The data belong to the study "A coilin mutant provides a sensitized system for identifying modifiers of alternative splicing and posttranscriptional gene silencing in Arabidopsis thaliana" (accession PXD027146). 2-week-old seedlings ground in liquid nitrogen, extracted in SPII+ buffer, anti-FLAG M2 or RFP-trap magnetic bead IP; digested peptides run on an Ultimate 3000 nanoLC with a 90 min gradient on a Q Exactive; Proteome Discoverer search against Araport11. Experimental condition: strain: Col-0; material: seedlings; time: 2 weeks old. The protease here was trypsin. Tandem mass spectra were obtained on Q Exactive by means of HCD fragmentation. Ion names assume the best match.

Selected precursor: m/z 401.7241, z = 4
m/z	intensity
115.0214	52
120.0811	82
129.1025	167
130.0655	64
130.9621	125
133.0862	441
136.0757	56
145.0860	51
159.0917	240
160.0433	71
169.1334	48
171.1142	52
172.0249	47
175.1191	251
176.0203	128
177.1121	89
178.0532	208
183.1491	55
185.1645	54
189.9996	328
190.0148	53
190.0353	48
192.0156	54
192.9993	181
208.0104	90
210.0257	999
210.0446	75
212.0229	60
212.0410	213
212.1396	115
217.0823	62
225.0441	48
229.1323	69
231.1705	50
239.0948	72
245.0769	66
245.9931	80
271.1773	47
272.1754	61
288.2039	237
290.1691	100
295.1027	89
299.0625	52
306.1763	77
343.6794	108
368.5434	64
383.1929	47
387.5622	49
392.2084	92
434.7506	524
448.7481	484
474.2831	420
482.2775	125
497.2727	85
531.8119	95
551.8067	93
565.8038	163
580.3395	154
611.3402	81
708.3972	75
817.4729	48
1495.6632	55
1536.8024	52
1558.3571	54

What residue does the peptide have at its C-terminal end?
Arginine, R.

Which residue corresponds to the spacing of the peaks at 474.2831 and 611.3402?
The two peaks differ by 137.0571; this matches histidine (H), residue mass 137.0589.

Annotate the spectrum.
ion	m/z
y1 +R	175.1191
y2 +I	288.2039
y3 +W	474.2831
y4 +H	611.3402
y4(2+)	306.1763
y5 +P	708.3972
b5(2+)	343.6794
b6(2+) +P	392.2084
b7(2+) +I	448.7481
b8(2+) +P	497.2727
b9(2+) +H	565.8038
y2-NH3	271.1773
y3-NH3(2+)	229.1323
immonium W	159.0917

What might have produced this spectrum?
{"MRQNRPIPHWIR": "99%"}

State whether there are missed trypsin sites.
1 skipped, after R2.

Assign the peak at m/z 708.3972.
That peak, m/z 708.3972, is y5: the last 5 residues (PHWIR), charge 1+.

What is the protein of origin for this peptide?
Large ribosomal subunit protein eL39z/eL39x (RPL39A, P51424), residues 17 to 28 (not unique: other genes encoding it, 2).

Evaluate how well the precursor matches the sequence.
A theoretical m/z of 401.7242 puts the error at -0.3 ppm.